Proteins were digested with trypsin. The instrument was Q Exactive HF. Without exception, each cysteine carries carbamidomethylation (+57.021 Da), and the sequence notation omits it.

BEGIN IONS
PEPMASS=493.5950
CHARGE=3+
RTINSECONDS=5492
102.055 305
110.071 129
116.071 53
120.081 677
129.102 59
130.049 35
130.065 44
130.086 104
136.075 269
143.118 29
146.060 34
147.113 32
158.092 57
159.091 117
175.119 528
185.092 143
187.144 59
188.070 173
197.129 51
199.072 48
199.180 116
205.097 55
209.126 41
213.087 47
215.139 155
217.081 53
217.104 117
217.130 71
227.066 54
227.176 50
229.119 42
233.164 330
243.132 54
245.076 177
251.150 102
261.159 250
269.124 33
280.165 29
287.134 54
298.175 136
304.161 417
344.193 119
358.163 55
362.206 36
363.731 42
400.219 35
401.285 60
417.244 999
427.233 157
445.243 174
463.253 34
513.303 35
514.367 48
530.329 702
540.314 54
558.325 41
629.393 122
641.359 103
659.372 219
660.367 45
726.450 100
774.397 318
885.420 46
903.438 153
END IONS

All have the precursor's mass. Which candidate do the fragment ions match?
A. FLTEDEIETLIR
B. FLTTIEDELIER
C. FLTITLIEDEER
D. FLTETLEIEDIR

Answer: B

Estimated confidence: 99%
What each peak is:
ion	m/z
y3	417.244
y4	530.329
immonium F	120.081
y1	175.119
y2	304.161
a2	233.164
y6	774.397
immonium E	102.055
b2	261.159
y5	659.372
internal ED	245.076
b4-H2O	445.243
internal LT	215.139
y7	903.438
b3-H2O	344.193
internal LI-CO	199.180
y5-H2O	641.359
internal LT-CO	187.144
y1-NH3	158.092
internal IED	358.163
internal IE	243.132
internal ED-H2O	227.066
y2-NH3	287.134
internal ED-CO	217.081
internal LT-H2O	197.129
internal LI	227.176
y7-H2O	885.420
y3^2	209.126
b5-H2O	558.325
b3	362.206
y4-NH3	513.303
y3-NH3	400.219
b4	463.253